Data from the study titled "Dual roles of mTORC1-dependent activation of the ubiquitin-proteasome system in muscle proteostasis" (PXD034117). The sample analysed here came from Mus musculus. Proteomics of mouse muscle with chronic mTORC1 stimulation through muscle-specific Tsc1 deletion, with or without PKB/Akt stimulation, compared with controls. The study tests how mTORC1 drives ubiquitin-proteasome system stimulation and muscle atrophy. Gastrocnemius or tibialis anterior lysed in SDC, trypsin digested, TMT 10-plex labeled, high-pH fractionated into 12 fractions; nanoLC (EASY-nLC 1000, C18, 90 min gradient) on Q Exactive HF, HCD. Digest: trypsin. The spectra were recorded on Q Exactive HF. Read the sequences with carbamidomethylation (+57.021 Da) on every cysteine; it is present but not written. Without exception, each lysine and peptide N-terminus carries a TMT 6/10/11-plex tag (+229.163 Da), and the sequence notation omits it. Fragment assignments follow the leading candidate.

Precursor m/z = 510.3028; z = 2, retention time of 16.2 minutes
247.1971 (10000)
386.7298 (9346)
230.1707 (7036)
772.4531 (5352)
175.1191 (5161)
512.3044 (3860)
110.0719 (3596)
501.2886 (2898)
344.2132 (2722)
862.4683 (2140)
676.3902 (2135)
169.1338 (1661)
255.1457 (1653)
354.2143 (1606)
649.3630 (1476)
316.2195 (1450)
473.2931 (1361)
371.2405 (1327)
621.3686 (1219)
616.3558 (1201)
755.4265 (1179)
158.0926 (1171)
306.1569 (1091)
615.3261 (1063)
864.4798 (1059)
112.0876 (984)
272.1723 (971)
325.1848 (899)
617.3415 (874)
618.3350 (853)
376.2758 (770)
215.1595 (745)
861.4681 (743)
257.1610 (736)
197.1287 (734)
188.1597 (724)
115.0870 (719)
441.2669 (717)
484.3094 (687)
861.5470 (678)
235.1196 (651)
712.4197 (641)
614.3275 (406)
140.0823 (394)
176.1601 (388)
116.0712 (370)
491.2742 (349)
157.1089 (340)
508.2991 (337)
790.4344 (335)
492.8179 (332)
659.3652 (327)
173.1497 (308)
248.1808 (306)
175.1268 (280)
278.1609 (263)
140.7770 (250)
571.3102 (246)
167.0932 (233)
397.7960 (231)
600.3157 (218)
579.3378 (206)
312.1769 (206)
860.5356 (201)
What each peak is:
175.12  y1
371.24  y3
508.30  y4
579.34  y5
676.39  y6
344.21  b1
441.27  b2
512.30  b3
649.36  b4
325.18  b4++
157.11  y1-H2O
158.09  y1-NH3
257.16  y2-NH3
354.21  y3-NH3
491.27  y4-NH3
659.37  y6-NH3
316.22  a1
484.31  a3
621.37  a4
306.16  int PAH
110.07  Imm-H
112.09  Imm-R-NH3
230.17  cleaved tag
Shortlist:
- NPAHPVR (confidence 0.99)
Modifications: only the fixed ones
Formula: C42[13C]4H75N14[15N]O11
Monoisotopic mass: 1018.5875 Da
Intensity explained: 43%
Cleavages seen: 5 of 6
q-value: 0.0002
Measured neutral mass: 1018.591 Da